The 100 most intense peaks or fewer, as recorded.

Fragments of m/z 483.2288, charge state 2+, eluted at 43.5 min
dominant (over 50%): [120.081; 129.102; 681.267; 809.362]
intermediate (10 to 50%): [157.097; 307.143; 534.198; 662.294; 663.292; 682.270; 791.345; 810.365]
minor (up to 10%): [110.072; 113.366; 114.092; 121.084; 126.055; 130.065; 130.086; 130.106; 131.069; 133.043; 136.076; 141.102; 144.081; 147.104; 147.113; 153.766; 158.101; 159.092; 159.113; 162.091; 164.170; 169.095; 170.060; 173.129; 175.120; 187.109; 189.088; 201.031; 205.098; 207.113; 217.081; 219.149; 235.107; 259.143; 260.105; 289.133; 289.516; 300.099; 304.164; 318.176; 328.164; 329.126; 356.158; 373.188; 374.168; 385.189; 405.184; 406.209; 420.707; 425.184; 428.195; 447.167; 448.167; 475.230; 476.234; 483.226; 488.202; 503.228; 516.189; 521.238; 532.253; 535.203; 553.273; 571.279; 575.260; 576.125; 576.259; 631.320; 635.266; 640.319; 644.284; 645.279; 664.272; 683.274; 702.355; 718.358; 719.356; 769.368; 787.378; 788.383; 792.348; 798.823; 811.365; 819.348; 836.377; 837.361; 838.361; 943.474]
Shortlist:
1. GVQ(deam)STTSER | 0.25
Annotation: a2 = 129.102, y7 = 809.362, b7 = 662.294, y7 iso1 = 810.365, b8 = 791.345, b2 = 157.097, b7 iso1 = 663.292, b6 = 575.260, a2 iso1 = 130.106, b8 iso1 = 792.348, b7-18 = 644.284, y3-18 = 373.188, y7^2 = 405.184, p^2 = 483.226, b7-17 = 645.279, int. ST = 189.088, y3-17 = 374.168, b6 iso1 = 576.259, y7 iso2 = 811.365, y2 = 304.164, int. Q(deam)S = 217.081, b2 iso1 = 158.101, y1 = 175.120

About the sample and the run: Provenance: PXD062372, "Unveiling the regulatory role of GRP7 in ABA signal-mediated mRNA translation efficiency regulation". Sample: Arabidopsis thaliana. Anti-FLAG immunoprecipitation from three-day-old seedlings; elution in SDS buffer, Coomassie gel, in-gel DTT reduction, iodoacetamide alkylation, trypsin digestion, acetonitrile peptide extraction; nanoLC-MS/MS on Q Exactive. Sample conditions: material: seedlings, 3 days old; strain: Col-0; genotype: pACTIN2::FLAG-eL18y transgenic; extract: anti-FLAG immunoprecipitate; method: in-gel digest, nanoLC-MS/MS Q Exactive. The protein sample was treated with trypsin for digestion. Fragment ions were generated by HCD.